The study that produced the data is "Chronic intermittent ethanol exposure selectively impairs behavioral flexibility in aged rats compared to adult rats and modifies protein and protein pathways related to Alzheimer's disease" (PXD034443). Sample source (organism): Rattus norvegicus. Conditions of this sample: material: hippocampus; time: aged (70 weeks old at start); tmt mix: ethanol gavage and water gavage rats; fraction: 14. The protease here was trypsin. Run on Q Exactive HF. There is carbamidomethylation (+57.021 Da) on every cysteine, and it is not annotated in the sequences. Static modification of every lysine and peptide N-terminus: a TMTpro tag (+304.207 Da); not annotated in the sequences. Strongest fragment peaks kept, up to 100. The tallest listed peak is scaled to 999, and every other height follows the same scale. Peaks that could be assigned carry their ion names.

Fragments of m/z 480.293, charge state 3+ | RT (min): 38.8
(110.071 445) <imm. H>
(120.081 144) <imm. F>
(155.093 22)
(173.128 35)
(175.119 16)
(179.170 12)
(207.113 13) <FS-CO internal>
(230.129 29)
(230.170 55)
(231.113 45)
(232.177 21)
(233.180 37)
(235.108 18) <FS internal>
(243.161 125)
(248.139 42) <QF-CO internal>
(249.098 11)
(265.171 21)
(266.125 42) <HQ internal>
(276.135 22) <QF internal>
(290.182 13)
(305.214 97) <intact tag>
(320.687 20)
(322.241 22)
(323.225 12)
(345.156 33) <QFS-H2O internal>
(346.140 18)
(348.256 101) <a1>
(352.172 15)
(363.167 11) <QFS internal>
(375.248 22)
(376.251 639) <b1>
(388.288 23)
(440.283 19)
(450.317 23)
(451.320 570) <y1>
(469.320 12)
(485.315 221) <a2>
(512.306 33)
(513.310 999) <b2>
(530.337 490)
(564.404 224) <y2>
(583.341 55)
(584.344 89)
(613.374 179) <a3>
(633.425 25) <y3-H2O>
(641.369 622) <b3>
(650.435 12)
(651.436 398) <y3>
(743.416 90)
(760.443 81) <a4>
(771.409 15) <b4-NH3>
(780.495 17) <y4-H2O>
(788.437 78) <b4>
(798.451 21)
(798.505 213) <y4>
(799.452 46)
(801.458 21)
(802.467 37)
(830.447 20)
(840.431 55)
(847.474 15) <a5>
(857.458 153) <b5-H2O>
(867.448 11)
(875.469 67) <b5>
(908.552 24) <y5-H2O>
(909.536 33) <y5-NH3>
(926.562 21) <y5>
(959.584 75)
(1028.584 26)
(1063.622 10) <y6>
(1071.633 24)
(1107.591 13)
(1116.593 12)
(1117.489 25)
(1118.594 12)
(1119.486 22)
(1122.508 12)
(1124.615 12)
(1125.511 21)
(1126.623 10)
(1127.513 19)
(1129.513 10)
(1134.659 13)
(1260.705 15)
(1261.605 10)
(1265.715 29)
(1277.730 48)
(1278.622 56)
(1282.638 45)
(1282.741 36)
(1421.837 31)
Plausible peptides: {"AHQFSIK": "near certain"}
Protein match: Serine/threonine-protein kinase MRCK beta (Cdc42bpb, Q7TT49) | Protein positions: 1026-1032 | Precursor neutral mass: 1437.857 Da